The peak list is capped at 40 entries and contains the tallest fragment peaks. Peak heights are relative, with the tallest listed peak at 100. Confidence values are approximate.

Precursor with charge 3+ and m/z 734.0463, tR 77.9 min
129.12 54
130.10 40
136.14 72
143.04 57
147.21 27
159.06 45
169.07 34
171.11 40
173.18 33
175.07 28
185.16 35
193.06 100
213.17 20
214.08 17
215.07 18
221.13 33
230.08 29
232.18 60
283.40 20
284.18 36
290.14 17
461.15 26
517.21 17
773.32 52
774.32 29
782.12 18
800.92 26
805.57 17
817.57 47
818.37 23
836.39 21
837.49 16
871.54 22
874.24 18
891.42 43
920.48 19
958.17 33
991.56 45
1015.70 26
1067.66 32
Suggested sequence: AVDPAIANAITDKFPEVGSER
Est. probability: 90%
Mods: none
Molecular formula: C96H154N26O33
Theoretical neutral mass: 2199.1172 Da
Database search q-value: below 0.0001
Source protein: Penicillin-binding protein PbpB (pbpB, A0R022)
Residues: 188-208
Organism: Mycolicibacterium smegmatis
Neutral mass: 2199.117 Da
Stretches of unproven order: A1-V2, P4-A5, N8-K13, P15-E20
Fragment ions:
a_2 143.04
y_7 773.32
y_15^2+ 817.57
b_2 171.11
y_18^2+ 958.17
y_7 isotope 774.32
y_1 175.07
y_8^2+ 461.15
y_19^2+ 1015.70
y_8 920.48
y_16^2+ 874.24
y_14^2+ 782.12

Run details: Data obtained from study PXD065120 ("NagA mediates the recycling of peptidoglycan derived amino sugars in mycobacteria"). The sample analysed here came from Mycolicibacterium smegmatis. Protease: trypsin. Instrument of acquisition: Orbitrap Fusion. Fragments were measured at unit resolution, so match them within 0.5 m/z.